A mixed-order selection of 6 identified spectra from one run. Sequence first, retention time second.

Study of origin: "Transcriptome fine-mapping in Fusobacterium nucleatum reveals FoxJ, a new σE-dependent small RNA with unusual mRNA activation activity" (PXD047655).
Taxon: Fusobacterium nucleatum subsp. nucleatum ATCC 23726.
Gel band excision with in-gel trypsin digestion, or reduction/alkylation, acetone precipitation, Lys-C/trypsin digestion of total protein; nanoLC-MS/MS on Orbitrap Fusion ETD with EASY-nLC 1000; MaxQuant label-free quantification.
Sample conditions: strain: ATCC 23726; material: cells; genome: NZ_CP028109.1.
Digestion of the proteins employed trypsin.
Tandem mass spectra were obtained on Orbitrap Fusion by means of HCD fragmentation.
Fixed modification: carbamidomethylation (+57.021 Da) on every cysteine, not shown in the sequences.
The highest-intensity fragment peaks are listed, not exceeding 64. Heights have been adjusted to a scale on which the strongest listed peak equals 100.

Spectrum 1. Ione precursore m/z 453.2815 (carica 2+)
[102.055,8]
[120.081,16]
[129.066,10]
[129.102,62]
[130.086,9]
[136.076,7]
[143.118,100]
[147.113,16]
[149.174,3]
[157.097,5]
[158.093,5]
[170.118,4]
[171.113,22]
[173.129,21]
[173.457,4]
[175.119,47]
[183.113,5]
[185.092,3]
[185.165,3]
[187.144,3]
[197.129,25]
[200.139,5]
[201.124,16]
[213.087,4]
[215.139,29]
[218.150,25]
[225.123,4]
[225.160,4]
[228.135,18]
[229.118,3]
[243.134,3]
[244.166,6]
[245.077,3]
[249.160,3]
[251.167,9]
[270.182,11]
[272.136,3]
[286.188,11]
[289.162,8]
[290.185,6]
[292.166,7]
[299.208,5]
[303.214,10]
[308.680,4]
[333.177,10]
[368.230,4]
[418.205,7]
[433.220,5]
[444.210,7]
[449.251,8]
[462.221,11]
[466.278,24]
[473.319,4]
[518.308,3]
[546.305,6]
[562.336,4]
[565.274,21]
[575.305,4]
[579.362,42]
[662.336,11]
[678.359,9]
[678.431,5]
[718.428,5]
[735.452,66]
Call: GIGVLYKR (firm)
Annotation:
[102.055,8] [?]
[120.081,16] [?]
[129.066,10] [?]
[129.102,62] [internal-GV-CO]
[130.086,9] [?]
[136.076,7] [Imm-Y]
[143.118,100] [a2]
[147.113,16] [?]
[149.174,3] [?]
[157.097,5] [internal-GV]
[158.093,5] [y1-NH3]
[170.118,4] [?]
[171.113,22] [b2]
[173.129,21] [?]
[173.457,4] [?]
[175.119,47] [y1]
[183.113,5] [?]
[185.092,3] [?]
[185.165,3] [?]
[187.144,3] [?]
[197.129,25] [?]
[200.139,5] [a3]
[201.124,16] [?]
[213.087,4] [?]
[215.139,29] [?]
[218.150,25] [?]
[225.123,4] [?]
[225.160,4] [?]
[228.135,18] [b3]
[229.118,3] [?]
[243.134,3] [?]
[244.166,6] [?]
[245.077,3] [?]
[249.160,3] [?]
[251.167,9] [?]
[270.182,11] [internal-IGV]
[272.136,3] [?]
[286.188,11] [y2-NH3]
[289.162,8] [?]
[290.185,6] [y4^2+]
[292.166,7] [internal-YK]
[299.208,5] [?]
[303.214,10] [y2]
[308.680,4] [?]
[333.177,10] [?]
[368.230,4] [y6^2+]
[418.205,7] [?]
[433.220,5] [?]
[444.210,7] [?]
[449.251,8] [y3-NH3]
[462.221,11] [?]
[466.278,24] [y3]
[473.319,4] [?]
[518.308,3] [?]
[546.305,6] [?]
[562.336,4] [y4-NH3]
[565.274,21] [?]
[575.305,4] [?]
[579.362,42] [y4]
[662.336,11] [?]
[678.359,9] [?]
[678.431,5] [y5]
[718.428,5] [y6-NH3]
[735.452,66] [y6]
Likely co-fragmented peptide: EISLEDAK/2 at m/z 452.74, with y1 147.113, y2 218.150, b2 243.134, y3 333.177, y4 462.221, y5 575.305, y6 662.336
Elution time: 51.5 minutes

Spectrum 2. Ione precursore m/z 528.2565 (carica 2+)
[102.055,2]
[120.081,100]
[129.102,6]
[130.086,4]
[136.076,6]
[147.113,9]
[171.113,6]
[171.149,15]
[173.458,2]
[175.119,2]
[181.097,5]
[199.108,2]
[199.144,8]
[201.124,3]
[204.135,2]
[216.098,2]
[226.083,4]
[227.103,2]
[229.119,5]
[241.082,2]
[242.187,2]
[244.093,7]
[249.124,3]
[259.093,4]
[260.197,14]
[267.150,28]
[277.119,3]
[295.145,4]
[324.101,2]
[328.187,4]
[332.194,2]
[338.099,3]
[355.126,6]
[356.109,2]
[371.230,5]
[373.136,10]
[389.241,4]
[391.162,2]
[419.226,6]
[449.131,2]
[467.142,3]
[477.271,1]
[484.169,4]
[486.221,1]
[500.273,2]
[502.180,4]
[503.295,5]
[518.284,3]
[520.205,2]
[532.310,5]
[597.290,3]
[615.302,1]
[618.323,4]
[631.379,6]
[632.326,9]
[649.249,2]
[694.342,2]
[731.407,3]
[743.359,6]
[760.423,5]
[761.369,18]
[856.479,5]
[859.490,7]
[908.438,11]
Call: FFENEELK (firm)
Annotation:
[102.055,2] [Imm-E]
[120.081,100] [Imm-F]
[129.102,6] [y1-H2O]
[130.086,4] [y1-NH3]
[136.076,6] [?]
[147.113,9] [y1]
[171.113,6] [?]
[171.149,15] [?]
[173.458,2] [?]
[175.119,2] [?]
[181.097,5] [?]
[199.108,2] [?]
[199.144,8] [?]
[201.124,3] [?]
[204.135,2] [?]
[216.098,2] [internal-EN-CO]
[226.083,4] [internal-EN-H2O]
[227.103,2] [?]
[229.119,5] [?]
[241.082,2] [internal-EE-H2O]
[242.187,2] [y2-H2O]
[244.093,7] [internal-EN]
[249.124,3] [internal-FE-CO]
[259.093,4] [internal-EE]
[260.197,14] [y2]
[267.150,28] [a2]
[277.119,3] [internal-FE]
[295.145,4] [b2]
[324.101,2] [?]
[328.187,4] [?]
[332.194,2] [?]
[338.099,3] [?]
[355.126,6] [internal-ENE-H2O]
[356.109,2] [?]
[371.230,5] [y3-H2O]
[373.136,10] [internal-ENE]
[389.241,4] [y3]
[391.162,2] [internal-FEN]
[419.226,6] [?]
[449.131,2] [?]
[467.142,3] [?]
[477.271,1] [?]
[484.169,4] [?]
[486.221,1] [internal-NEEL]
[500.273,2] [y4-H2O]
[502.180,4] [internal-ENEE]
[503.295,5] [?]
[518.284,3] [y4]
[520.205,2] [internal-FENE]
[532.310,5] [?]
[597.290,3] [?]
[615.302,1] [y5-NH3]
[618.323,4] [?]
[631.379,6] [?]
[632.326,9] [y5]
[649.249,2] [?]
[694.342,2] [?]
[731.407,3] [?]
[743.359,6] [y6-H2O]
[760.423,5] [?]
[761.369,18] [y6]
[856.479,5] [?]
[859.490,7] [?]
[908.438,11] [y7]
Elution time: 63.6 minutes

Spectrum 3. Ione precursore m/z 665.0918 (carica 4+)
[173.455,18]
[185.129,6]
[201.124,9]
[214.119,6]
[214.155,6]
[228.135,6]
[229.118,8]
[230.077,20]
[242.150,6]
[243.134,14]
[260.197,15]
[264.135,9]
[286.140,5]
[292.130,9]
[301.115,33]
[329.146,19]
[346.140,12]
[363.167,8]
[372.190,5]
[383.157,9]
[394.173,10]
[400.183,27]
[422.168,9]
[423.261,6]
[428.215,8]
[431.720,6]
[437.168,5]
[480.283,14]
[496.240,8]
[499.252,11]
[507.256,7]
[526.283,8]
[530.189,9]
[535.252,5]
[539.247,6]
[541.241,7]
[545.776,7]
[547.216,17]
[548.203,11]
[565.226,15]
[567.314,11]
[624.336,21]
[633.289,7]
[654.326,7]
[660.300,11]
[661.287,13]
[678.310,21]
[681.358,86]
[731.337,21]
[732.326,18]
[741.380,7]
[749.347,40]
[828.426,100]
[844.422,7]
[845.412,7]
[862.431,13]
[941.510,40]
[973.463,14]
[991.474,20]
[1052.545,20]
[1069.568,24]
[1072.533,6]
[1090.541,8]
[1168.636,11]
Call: QYASDIALEVVNDAVQIFGGSGYLK (firm)
Annotation:
[173.455,18] [?]
[185.129,6] [internal-IA]
[201.124,9] [internal-DI-CO]
[214.119,6] [internal-VN]
[214.155,6] [internal-QI-CO]
[228.135,6] [internal-VQ]
[229.118,8] [internal-DI]
[230.077,20] [internal-ND]
[242.150,6] [internal-QI]
[243.134,14] [internal-LE]
[260.197,15] [y2]
[264.135,9] [a2]
[286.140,5] [internal-DAV]
[292.130,9] [b2]
[301.115,33] [internal-NDA]
[329.146,19] [internal-VND]
[346.140,12] [b3-NH3]
[363.167,8] [b3]
[372.190,5] [?]
[383.157,9] [?]
[394.173,10] [?]
[400.183,27] [internal-VNDA]
[422.168,9] [?]
[423.261,6] [y3]
[428.215,8] [internal-VVND]
[431.720,6] [?]
[437.168,5] [internal-YASD]
[480.283,14] [y4]
[496.240,8] [?]
[499.252,11] [?]
[507.256,7] [?]
[526.283,8] [y10-H2O^2+]
[530.189,9] [?]
[535.252,5] [?]
[539.247,6] [?]
[541.241,7] [?]
[545.776,7] [?]
[547.216,17] [b5-H2O]
[548.203,11] [b5-NH3]
[565.226,15] [b5]
[567.314,11] [y5]
[624.336,21] [y6]
[633.289,7] [?]
[654.326,7] [?]
[660.300,11] [b6-H2O]
[661.287,13] [b6-NH3]
[678.310,21] [b6]
[681.358,86] [y7]
[731.337,21] [b7-H2O]
[732.326,18] [b7-NH3]
[741.380,7] [?]
[749.347,40] [b7]
[828.426,100] [y8]
[844.422,7] [b8-H2O]
[845.412,7] [b8-NH3]
[862.431,13] [b8]
[941.510,40] [y9]
[973.463,14] [b9-H2O]
[991.474,20] [b9]
[1052.545,20] [y10-NH3]
[1069.568,24] [y10]
[1072.533,6] [b10-H2O]
[1090.541,8] [b10]
[1168.636,11] [y11]
Elution time: 133.4 minutes

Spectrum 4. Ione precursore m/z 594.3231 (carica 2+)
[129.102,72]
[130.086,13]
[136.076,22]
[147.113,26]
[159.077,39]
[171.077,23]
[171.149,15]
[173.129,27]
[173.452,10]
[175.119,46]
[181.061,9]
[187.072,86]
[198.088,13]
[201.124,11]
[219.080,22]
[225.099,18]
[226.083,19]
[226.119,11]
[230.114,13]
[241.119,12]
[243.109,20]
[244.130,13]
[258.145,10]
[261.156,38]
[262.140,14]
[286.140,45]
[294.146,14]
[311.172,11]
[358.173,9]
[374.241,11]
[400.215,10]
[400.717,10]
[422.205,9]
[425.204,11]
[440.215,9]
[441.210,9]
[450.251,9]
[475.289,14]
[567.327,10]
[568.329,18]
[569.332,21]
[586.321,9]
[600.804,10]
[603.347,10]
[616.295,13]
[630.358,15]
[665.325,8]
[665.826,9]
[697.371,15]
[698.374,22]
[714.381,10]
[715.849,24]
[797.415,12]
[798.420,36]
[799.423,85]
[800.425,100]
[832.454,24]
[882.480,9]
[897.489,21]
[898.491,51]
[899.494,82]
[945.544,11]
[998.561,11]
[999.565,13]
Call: QNITQQTINK (firm)
Annotation:
[129.102,72] [y1-H2O]
[130.086,13] [y1-NH3]
[136.076,22] [?]
[147.113,26] [y1]
[159.077,39] [?]
[171.077,23] [?]
[171.149,15] [?]
[173.129,27] [?]
[173.452,10] [?]
[175.119,46] [?]
[181.061,9] [?]
[187.072,86] [?]
[198.088,13] [?]
[201.124,11] [?]
[219.080,22] [?]
[225.099,18] [b2-H2O]
[226.083,19] [b2-NH3]
[226.119,11] [?]
[230.114,13] [?]
[241.119,12] [?]
[243.109,20] [b2]
[244.130,13] [y2-NH3]
[258.145,10] [?]
[261.156,38] [y2]
[262.140,14] [?]
[286.140,45] [?]
[294.146,14] [?]
[311.172,11] [?]
[358.173,9] [?]
[374.241,11] [y3]
[400.215,10] [?]
[400.717,10] [?]
[422.205,9] [?]
[425.204,11] [?]
[440.215,9] [b4-NH3]
[441.210,9] [?]
[450.251,9] [?]
[475.289,14] [y4]
[567.327,10] [?]
[568.329,18] [?]
[569.332,21] [?]
[586.321,9] [y5-NH3]
[600.804,10] [?]
[603.347,10] [y5]
[616.295,13] [?]
[630.358,15] [?]
[665.325,8] [?]
[665.826,9] [?]
[697.371,15] [?]
[698.374,22] [?]
[714.381,10] [y6-NH3]
[715.849,24] [?]
[797.415,12] [?]
[798.420,36] [?]
[799.423,85] [?]
[800.425,100] [?]
[832.454,24] [y7]
[882.480,9] [?]
[897.489,21] [?]
[898.491,51] [?]
[899.494,82] [?]
[945.544,11] [y8]
[998.561,11] [?]
[999.565,13] [?]
Elution time: 39.4 minutes

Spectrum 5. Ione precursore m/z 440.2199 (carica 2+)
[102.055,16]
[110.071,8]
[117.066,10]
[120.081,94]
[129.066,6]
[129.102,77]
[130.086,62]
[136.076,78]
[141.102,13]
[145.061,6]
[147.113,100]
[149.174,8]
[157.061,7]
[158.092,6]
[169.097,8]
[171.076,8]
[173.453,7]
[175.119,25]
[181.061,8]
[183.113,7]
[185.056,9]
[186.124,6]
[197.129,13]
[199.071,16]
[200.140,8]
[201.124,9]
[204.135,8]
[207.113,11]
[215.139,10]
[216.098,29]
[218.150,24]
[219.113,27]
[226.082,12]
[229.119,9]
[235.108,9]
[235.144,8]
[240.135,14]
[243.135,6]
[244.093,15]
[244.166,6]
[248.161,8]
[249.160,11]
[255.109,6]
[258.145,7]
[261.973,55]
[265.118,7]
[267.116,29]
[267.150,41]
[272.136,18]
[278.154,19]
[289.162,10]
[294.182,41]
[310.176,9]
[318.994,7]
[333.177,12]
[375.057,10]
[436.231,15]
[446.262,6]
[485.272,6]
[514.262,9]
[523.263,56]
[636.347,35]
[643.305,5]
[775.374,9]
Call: NELSFNR (firm)
Annotation:
[102.055,16] [Imm-E]
[110.071,8] [?]
[117.066,10] [?]
[120.081,94] [Imm-F]
[129.066,6] [?]
[129.102,77] [?]
[130.086,62] [?]
[136.076,78] [?]
[141.102,13] [?]
[145.061,6] [?]
[147.113,100] [?]
[149.174,8] [?]
[157.061,7] [?]
[158.092,6] [y1-NH3]
[169.097,8] [?]
[171.076,8] [?]
[173.453,7] [?]
[175.119,25] [y1]
[181.061,8] [?]
[183.113,7] [?]
[185.056,9] [?]
[186.124,6] [?]
[197.129,13] [?]
[199.071,16] [?]
[200.140,8] [?]
[201.124,9] [?]
[204.135,8] [?]
[207.113,11] [?]
[215.139,10] [?]
[216.098,29] [a2]
[218.150,24] [?]
[219.113,27] [?]
[226.082,12] [b2-H2O]
[229.119,9] [?]
[235.108,9] [?]
[235.144,8] [?]
[240.135,14] [?]
[243.135,6] [?]
[244.093,15] [b2]
[244.166,6] [?]
[248.161,8] [?]
[249.160,11] [?]
[255.109,6] [?]
[258.145,7] [?]
[261.973,55] [?]
[265.118,7] [?]
[267.116,29] [?]
[267.150,41] [?]
[272.136,18] [y2-NH3]
[278.154,19] [?]
[289.162,10] [y2]
[294.182,41] [?]
[310.176,9] [?]
[318.994,7] [?]
[333.177,12] [?]
[375.057,10] [?]
[436.231,15] [y3]
[446.262,6] [?]
[485.272,6] [?]
[514.262,9] [?]
[523.263,56] [y4]
[636.347,35] [y5]
[643.305,5] [?]
[775.374,9] [?]
Elution time: 51.8 minutes

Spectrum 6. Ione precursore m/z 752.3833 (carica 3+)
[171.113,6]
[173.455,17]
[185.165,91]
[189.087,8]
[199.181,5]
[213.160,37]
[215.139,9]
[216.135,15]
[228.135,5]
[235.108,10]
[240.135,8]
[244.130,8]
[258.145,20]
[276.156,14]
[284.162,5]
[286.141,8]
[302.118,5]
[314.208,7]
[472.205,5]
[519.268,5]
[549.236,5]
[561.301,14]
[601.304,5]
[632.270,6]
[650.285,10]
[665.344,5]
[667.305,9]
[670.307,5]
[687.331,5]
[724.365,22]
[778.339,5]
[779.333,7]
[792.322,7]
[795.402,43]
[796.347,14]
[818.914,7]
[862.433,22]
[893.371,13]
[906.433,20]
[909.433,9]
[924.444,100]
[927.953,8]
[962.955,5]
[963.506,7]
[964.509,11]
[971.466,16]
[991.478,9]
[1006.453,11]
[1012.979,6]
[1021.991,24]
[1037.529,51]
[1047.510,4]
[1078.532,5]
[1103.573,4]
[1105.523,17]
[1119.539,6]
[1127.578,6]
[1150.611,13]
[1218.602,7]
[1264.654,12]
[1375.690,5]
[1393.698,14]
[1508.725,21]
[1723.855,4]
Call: VLTSMSKDENLIEAYREEK (firm)
Annotation:
[171.113,6] [?]
[173.455,17] [?]
[185.165,91] [a2]
[189.087,8] [internal-TS]
[199.181,5] [?]
[213.160,37] [b2]
[215.139,9] [internal-LT]
[216.135,15] [internal-SK]
[228.135,5] [internal-NL]
[235.108,10] [internal-AY]
[240.135,8] [?]
[244.130,8] [internal-KD]
[258.145,20] [y2-H2O]
[276.156,14] [y2]
[284.162,5] [?]
[286.141,8] [?]
[302.118,5] [?]
[314.208,7] [b3]
[472.205,5] [internal-DENL]
[519.268,5] [y8^2+]
[549.236,5] [?]
[561.301,14] [y4]
[601.304,5] [b6-H2O]
[632.270,6] [?]
[650.285,10] [?]
[665.344,5] [?]
[667.305,9] [?]
[670.307,5] [?]
[687.331,5] [?]
[724.365,22] [y5]
[778.339,5] [?]
[779.333,7] [?]
[792.322,7] [?]
[795.402,43] [y6]
[796.347,14] [?]
[818.914,7] [y13^2+]
[862.433,22] [b8]
[893.371,13] [?]
[906.433,20] [y7-H2O]
[909.433,9] [?]
[924.444,100] [y7]
[927.953,8] [y15^2+]
[962.955,5] [y16-NH3^2+]
[963.506,7] [?]
[964.509,11] [?]
[971.466,16] [y16^2+]
[991.478,9] [b9]
[1006.453,11] [?]
[1012.979,6] [y17-H2O^2+]
[1021.991,24] [y17^2+]
[1037.529,51] [y8]
[1047.510,4] [?]
[1078.532,5] [y18^2+]
[1103.573,4] [?]
[1105.523,17] [b10]
[1119.539,6] [?]
[1127.578,6] [?]
[1150.611,13] [y9]
[1218.602,7] [b11]
[1264.654,12] [y10]
[1375.690,5] [y11-H2O]
[1393.698,14] [y11]
[1508.725,21] [y12]
[1723.855,4] [y14]
Elution time: 78.0 minutes